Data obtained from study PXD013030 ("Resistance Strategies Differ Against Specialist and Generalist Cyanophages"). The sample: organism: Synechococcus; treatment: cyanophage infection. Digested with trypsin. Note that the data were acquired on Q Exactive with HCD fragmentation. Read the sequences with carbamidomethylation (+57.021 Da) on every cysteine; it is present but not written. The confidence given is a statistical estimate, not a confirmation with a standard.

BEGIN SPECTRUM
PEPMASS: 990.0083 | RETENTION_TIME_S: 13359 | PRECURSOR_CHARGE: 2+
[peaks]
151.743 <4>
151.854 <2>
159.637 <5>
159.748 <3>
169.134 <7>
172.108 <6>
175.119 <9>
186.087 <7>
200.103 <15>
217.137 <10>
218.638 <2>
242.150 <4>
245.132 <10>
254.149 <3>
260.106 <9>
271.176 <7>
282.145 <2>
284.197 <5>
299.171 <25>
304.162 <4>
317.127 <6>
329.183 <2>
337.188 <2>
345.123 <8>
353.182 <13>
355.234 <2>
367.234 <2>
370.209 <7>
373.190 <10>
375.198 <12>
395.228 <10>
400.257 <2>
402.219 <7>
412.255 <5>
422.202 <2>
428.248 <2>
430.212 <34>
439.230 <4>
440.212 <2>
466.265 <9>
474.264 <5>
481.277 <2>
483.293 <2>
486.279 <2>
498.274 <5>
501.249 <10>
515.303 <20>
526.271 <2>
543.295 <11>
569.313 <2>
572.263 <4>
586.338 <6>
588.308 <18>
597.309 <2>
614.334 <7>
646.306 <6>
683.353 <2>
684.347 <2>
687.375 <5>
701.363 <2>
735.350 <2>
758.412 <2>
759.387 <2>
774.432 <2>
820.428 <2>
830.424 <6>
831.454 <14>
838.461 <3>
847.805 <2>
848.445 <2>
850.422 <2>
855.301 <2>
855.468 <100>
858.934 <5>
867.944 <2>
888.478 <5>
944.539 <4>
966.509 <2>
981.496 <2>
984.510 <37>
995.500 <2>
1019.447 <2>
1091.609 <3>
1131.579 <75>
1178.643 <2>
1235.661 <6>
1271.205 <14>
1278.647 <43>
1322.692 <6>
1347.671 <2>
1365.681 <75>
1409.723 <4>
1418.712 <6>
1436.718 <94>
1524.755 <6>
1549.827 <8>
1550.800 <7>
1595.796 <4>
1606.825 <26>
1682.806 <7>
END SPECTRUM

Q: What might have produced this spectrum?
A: LMQGIASFFEPAVNVAER
P(correct): 99%

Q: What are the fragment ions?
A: 175.119: y1 | 186.087: int. QG | 217.137: a2 | 242.150: int. GIA | 245.132: b2 | 260.106: int. MQ | 299.171: int. QGI | 304.162: y2 | 317.127: int. MQG | 329.183: int. GIAS | 370.209: int. QGIA | 373.190: b3 | 375.198: y3 | 402.219: a4 | 430.212: b4 | 474.264: y4 | 481.277: int. PAVNV | 515.303: a5 | 526.271: b5-NH3 | 543.295: b5 | 586.338: a6 | 588.308: y5 | 597.309: b6-NH3 | 614.334: b6 | 687.375: y6 | 701.363: b7 | 758.412: y7 | 830.424: b8-H2O | 855.468: y8 | 858.934: y16-H2O²⁺ | 867.944: y16²⁺ | 966.509: y9-H2O | 981.496: p-NH3²⁺ | 984.510: y9 | 995.500: b9 | 1131.579: y10 | 1278.647: y11 | 1347.671: y12-H2O | 1365.681: y12 | 1418.712: y13-H2O | 1436.718: y13 | 1606.825: y15

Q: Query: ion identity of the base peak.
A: At m/z 855.468 the ion is y8, which denotes the last 8 residues (PAVNVAER), charge 1+.

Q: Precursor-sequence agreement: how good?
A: Compared with the calculated m/z (990.0064), the error amounts to +1.9 ppm.

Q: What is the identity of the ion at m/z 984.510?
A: The identity of the m/z 984.510 peak is y9: the last 9 residues (EPAVNVAER), charge 1+.

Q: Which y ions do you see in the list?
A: y1, y2, y3, y4, y5, y6, y7, y8, y9, y10, y11, y12, y13, y15 and y16.